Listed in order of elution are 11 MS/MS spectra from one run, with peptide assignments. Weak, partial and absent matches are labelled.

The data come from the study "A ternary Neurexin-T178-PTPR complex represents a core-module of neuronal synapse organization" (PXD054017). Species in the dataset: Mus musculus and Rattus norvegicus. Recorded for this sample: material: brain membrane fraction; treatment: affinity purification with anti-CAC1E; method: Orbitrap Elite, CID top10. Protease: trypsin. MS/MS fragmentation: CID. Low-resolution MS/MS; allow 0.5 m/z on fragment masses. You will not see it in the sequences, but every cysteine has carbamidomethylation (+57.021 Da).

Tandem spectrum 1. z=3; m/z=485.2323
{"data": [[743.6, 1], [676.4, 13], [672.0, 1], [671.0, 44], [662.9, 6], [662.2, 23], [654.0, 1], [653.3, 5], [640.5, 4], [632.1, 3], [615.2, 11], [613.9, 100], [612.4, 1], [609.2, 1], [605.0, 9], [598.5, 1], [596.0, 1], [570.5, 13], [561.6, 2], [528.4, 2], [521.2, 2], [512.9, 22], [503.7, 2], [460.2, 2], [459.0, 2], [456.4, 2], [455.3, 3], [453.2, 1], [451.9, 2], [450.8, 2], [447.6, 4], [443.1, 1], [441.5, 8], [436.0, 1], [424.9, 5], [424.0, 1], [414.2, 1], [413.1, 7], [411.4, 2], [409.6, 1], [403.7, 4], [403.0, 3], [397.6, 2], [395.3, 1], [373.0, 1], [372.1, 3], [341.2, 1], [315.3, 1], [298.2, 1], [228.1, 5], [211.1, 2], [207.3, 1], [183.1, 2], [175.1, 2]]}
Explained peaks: {"y6++": 372.1, "y9++": 512.9, "y10++": 570.5, "y11++": 613.9, "y12++": 671.0, "b2+": 228.1, "b12++": 640.5, "y11-H2O++": 605.0, "y12-H2O++ or y12-NH3++": 662.2}
Best match: LNSDSGHKSDTHR
ID confidence: 99%
Elemental formula: C57H92N22O23
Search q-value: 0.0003
Residues whose order the peaks leave open: S5-H7, K8-H12

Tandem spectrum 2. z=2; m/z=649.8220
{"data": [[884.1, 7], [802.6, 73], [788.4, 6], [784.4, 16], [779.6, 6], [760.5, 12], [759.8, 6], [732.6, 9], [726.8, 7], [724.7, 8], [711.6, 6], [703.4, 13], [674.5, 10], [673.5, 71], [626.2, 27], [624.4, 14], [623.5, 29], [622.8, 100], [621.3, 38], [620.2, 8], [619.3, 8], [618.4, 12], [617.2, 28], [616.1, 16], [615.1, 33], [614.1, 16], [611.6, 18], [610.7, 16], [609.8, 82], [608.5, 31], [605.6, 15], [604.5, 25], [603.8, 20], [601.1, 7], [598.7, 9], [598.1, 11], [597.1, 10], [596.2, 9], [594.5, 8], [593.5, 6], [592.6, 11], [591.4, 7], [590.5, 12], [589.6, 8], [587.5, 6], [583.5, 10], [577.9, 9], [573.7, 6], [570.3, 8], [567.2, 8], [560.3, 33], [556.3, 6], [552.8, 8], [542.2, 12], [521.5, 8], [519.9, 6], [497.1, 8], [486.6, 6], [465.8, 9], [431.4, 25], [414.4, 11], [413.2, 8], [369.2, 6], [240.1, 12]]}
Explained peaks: {"y3+": 431.4, "y4+": 560.3, "y5+": 673.5, "y6+": 802.6, "y7++": 465.8, "y9++": 594.5, "b2+": 240.1, "b3+": 369.2, "b5+": 626.2, "b5-H2O+": 608.5, "y5+ iso1": 674.5}
Best match: (-17.03)-QQEKELEQQR
ID confidence: 99%
Elemental formula: C53H87N17O21
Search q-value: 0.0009
Residues whose order the peaks leave open: Q8-R10

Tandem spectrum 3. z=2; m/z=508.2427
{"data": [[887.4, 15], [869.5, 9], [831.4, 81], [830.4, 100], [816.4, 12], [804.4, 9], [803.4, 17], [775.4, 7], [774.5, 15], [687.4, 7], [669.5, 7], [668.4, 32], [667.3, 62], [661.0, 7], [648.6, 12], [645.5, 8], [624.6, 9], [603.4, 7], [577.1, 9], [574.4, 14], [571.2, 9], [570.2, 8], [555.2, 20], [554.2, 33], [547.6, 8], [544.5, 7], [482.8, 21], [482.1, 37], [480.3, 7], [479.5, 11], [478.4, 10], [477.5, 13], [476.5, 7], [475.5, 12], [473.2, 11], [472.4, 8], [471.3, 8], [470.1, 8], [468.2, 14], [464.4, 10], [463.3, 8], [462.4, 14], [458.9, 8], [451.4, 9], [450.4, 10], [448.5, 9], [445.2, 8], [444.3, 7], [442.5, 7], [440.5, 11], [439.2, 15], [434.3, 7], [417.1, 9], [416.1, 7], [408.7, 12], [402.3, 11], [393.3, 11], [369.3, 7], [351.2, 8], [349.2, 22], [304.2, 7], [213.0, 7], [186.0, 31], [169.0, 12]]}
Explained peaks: {"y3+": 439.2, "y4+": 554.2, "y5+": 667.3, "y6+": 830.4, "b2+": 186.0, "b3+": 349.2, "b4+": 462.4, "b2-NH3+": 169.0, "b4-H2O+": 444.3, "b4-NH3+": 445.2, "a4+": 434.3, "y5+ iso1": 668.4}
Best match: GQYLDYEK
ID confidence: 99%
Elemental formula: C46H66N10O16
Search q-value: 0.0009
Residues whose order the peaks leave open: G1-Q2, Y6-K8

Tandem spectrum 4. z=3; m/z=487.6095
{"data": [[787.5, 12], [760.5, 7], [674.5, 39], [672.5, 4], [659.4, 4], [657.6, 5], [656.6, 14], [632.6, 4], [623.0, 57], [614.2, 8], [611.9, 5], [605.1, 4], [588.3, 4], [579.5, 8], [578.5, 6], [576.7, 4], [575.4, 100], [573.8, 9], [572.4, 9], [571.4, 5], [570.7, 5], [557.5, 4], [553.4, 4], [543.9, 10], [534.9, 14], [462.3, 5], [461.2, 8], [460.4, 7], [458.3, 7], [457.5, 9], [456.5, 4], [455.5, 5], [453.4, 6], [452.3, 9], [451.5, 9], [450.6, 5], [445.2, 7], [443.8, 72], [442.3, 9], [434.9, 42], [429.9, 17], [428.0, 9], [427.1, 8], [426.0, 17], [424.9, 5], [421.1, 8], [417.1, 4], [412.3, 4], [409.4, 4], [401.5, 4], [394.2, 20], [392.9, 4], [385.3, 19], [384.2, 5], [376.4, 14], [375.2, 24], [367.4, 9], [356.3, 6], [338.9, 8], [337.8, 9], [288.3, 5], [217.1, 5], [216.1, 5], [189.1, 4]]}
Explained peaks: {"y6+": 674.5, "y10++": 543.9, "b3+": 375.2, "y10-H2O++": 534.9, "y6++ or b6++": 337.8, "b7-H2O++ or y7-H2O++": 385.3, "y7++ or b7++": 394.2, "b8-H2O++ or y8-H2O++": 434.9, "y8++ or b8++": 443.8, "y5+ or b5+": 575.4, "b7+ or y7+": 787.5}
Best match: M(+15.99)VQLSVLVPPSFK
ID confidence: 40%

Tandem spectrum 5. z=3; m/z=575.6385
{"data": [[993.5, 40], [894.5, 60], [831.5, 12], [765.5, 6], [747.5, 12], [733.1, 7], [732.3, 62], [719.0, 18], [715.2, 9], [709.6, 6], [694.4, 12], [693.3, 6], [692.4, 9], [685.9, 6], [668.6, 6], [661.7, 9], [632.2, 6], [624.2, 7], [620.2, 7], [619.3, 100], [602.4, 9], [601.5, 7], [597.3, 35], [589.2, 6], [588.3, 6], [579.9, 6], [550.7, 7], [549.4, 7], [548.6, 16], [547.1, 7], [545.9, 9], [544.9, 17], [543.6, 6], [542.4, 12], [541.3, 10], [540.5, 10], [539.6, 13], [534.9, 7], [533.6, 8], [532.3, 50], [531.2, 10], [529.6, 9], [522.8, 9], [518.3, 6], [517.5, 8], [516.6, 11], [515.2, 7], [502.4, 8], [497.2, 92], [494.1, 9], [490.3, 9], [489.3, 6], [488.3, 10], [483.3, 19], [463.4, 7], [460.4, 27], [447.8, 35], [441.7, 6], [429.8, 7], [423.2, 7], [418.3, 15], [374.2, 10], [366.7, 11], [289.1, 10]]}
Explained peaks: {"y3+": 289.1, "y4+": 418.3, "y5+": 532.3, "y6+": 619.3, "y7+": 732.3, "y7++": 366.7, "y8+": 831.5, "y10++": 516.6, "b4+": 463.4, "b7+": 694.4, "b8+": 765.5, "b9+": 894.5, "b9++": 447.8, "b10+": 993.5, "b10++": 497.2, "b12++": 597.3, "b14++": 719.0, "b15++": 747.5, "y5-NH3+": 515.2, "b8-H2O++": 374.2, "b10-H2O++": 488.3, "b11-H2O++": 544.9, "y6+ iso1": 620.2}
Best match: HVILSGSAEVISNEGGR
ID confidence: 99%
Elemental formula: C72H121N23O26
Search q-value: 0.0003
Residues whose order the peaks leave open: H1-L4, S5-S7, G16-R17

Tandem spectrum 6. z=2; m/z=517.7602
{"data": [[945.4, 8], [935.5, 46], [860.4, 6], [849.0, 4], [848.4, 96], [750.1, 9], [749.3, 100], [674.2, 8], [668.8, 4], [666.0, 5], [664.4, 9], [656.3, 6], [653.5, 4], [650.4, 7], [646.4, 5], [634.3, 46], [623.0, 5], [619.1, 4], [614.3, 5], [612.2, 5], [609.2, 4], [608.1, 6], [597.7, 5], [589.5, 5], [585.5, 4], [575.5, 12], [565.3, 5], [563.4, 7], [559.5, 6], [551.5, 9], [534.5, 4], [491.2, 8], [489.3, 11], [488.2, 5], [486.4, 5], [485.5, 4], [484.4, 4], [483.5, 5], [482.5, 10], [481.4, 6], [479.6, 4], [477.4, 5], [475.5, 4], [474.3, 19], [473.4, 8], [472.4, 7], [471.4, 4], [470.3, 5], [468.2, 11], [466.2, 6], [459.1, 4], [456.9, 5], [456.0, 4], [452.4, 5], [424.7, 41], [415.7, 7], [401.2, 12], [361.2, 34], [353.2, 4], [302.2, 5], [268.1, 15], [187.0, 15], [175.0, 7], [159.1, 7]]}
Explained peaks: {"y2+": 361.2, "y3+": 474.3, "y4+": 634.3, "y5+": 749.3, "y6+": 848.4, "y6++": 424.7, "y7+": 935.5, "y7++": 468.2, "b2+": 187.0, "b4+": 401.2, "b7+": 860.4, "b3-H2O+": 268.1, "b6-H2O+": 656.3, "y3+ iso1": 475.5}
Best match: VSVDCLWR
ID confidence: 99%
Elemental formula: C45H71N13O13S
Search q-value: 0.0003
Residues whose order the peaks leave open: none

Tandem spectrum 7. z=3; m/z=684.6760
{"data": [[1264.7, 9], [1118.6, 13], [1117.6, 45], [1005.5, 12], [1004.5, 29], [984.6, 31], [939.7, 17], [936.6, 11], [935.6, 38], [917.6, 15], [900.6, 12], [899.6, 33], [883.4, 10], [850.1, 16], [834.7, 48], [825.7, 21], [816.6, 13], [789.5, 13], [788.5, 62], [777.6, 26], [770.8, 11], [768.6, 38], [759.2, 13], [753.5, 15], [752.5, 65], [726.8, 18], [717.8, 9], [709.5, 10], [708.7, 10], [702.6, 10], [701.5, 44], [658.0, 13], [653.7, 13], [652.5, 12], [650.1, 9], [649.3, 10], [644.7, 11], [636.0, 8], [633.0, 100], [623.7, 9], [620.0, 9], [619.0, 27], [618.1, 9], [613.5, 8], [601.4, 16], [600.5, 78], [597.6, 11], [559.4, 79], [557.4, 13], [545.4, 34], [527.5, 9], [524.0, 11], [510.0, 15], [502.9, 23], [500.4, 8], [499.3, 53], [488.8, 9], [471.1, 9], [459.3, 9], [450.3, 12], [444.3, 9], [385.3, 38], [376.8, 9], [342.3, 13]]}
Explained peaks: {"y3+": 385.3, "y4+": 499.3, "y5+": 600.5, "y6+": 701.5, "y7+": 788.5, "y8+": 935.6, "y13++": 759.2, "b9+": 1004.5, "b9++": 502.9, "b10+": 1117.6, "b10++": 559.4, "b11+": 1264.7, "b11++": 633.0, "b13++": 726.8, "b14++": 777.6, "b15++": 834.7, "b17++": 939.7, "b13-H2O++": 717.8, "b14-H2O++": 768.6, "y4+ iso1": 500.4, "y5+ iso1": 601.4, "y6+ iso1": 702.6, "y7+ iso1": 789.5, "y8+ iso1": 936.6, "b9+ iso1": 1005.5, "b10+ iso1": 1118.6}
Best match: AMVPHSSM(+15.99)FIFSTTNPIR
ID confidence: 70%
Close rivals: AM(+15.99)VPHSSMFIFSTTNPIR (confidence 30%)
These differ only in where the modification sits.

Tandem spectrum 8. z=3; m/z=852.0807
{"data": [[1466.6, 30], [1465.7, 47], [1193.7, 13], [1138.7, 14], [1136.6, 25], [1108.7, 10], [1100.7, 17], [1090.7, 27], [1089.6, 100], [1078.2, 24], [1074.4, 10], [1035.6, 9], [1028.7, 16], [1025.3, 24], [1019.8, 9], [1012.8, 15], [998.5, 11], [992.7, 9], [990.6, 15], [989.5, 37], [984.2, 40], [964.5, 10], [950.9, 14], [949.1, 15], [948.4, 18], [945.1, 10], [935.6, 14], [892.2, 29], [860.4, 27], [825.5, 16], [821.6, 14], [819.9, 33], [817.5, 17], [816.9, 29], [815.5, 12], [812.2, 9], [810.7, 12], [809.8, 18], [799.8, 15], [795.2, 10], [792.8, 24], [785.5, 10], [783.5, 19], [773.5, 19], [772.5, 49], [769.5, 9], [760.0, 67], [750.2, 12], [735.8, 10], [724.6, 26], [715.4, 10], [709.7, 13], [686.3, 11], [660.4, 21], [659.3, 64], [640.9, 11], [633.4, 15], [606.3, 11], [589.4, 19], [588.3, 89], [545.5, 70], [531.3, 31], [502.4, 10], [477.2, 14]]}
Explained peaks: {"y5+": 531.3, "y6+": 588.3, "y7+": 659.3, "y8+": 772.5, "y9+": 935.6, "y10+": 992.7, "y11+": 1089.6, "y11++": 545.5, "y16++": 783.5, "b6+": 633.4, "b8+": 860.4, "b9+": 989.5, "b10+": 1136.6, "b12++": 640.9, "b14+": 1465.7, "b17++": 892.2, "b18++": 948.4, "b19++": 984.2, "b20++": 1012.8, "b14-H2O++": 724.6, "y6+ iso1": 589.4, "y7+ iso1": 660.4, "y8+ iso1": 773.5, "b9+ iso1": 990.6, "y11+ iso1": 1090.7, "b14+ iso1": 1466.6}
Best match: SPGEYVNIEFGSGQPGYLAGPATSR
ID confidence: 99%
Elemental formula: C113H168N30O38
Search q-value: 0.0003
Residues whose order the peaks leave open: S1-V6, N7-I8, G11-S12, G13-Q14, P21-R25

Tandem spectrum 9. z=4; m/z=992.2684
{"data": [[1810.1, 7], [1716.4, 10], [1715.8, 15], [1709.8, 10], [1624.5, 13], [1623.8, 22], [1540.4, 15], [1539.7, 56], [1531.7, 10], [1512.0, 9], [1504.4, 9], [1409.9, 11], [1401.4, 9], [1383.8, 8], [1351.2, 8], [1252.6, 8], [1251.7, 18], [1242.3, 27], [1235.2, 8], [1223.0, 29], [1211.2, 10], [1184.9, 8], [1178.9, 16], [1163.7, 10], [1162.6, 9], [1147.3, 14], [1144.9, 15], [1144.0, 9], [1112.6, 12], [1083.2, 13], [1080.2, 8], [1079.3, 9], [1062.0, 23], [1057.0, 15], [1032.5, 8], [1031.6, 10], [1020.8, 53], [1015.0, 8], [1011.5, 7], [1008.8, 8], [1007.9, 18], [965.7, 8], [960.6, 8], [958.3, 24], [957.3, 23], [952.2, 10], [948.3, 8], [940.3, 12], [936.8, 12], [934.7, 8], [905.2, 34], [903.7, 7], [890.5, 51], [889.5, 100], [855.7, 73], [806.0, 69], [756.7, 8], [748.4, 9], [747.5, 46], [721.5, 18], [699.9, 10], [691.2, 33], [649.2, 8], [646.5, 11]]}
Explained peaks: {"y7+": 721.5, "y9+": 889.5, "y10+": 960.6, "y24++": 1178.9, "b12++": 699.9, "b13++": 756.7, "b14++": 806.0, "b15+": 1709.8, "b15++": 855.7, "b20++": 1144.9, "b22++": 1223.0, "b26++": 1409.9, "b26+++": 940.3, "b29++": 1539.7, "b31++": 1623.8, "b33++": 1715.8, "y30-H2O++ or b13+": 1512.0, "y9+ iso1": 890.5}
Best match: (-17.03)-QDQSVQKEEELTLVVVPRPEGVGTESSTAPAPSPPVPK
ID confidence: 99%
Elemental formula: C173H281N45O61
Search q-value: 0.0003
Residues whose order the peaks leave open: Q1-T12, V16-E20, G21-V22, G23-S26, S27-T28, P30-A31, P32-S33, P34-K38

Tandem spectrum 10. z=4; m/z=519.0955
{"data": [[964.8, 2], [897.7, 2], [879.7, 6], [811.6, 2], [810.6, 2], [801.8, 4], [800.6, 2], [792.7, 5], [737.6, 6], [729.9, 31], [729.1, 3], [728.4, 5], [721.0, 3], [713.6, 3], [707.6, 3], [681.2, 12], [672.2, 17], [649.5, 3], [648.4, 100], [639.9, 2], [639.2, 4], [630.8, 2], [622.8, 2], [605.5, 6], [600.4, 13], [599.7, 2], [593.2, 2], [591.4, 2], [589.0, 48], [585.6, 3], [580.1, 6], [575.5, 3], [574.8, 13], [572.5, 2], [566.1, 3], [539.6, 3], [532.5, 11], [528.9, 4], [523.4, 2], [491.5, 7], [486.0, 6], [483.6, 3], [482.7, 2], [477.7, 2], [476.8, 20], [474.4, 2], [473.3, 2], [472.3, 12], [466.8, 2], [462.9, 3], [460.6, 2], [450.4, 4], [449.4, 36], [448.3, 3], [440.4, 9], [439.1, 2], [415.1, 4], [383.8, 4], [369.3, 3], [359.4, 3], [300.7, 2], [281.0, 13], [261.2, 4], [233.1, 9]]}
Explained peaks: {"y4+": 472.3, "y5+": 600.4, "y6+": 713.6, "y7+": 800.6, "y8+": 897.7, "y8++": 449.4, "b3+": 369.3, "b6+": 707.6, "b10++": 532.5, "b11++": 589.0, "b13++": 681.2, "b13-H2O++": 672.2, "y4+ iso1": 473.3}
Best match: VLRPLKLVSGIPSLQIVLK
ID confidence: 99%
Elemental formula: C98H177N25O23
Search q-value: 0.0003
Residues whose order the peaks leave open: V1-R3, P4-K6, L7-G10, I16-K19

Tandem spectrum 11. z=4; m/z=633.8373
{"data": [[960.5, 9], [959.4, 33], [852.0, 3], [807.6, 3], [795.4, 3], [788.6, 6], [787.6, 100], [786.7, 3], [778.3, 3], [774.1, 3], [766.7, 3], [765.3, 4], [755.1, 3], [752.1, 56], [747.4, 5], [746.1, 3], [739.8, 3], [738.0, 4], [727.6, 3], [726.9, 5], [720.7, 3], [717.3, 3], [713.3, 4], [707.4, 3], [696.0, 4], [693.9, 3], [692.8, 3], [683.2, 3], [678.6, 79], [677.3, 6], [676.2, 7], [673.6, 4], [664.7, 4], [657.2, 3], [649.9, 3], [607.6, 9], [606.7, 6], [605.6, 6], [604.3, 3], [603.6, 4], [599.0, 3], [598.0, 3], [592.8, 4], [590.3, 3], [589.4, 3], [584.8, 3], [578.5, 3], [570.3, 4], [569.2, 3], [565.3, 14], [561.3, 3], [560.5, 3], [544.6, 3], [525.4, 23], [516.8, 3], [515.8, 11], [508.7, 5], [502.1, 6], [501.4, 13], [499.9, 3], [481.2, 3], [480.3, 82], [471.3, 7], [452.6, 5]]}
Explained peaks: {"y4+": 561.3, "y6+": 747.4, "y8+": 959.4, "y8++": 480.3, "y9++": 515.8, "b10++": 565.3, "b12++": 678.6, "b13++": 752.1, "b14++": 787.6, "b14+++": 525.4, "y8+ iso1": 960.5}
Best match: RLEPAHLAQLLLFAPDADEEQR
ID confidence: 90%
Elemental formula: C112H178N32O35
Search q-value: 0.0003
Residues whose order the peaks leave open: R1-L10, P15-D16, A17-D18, E19-R22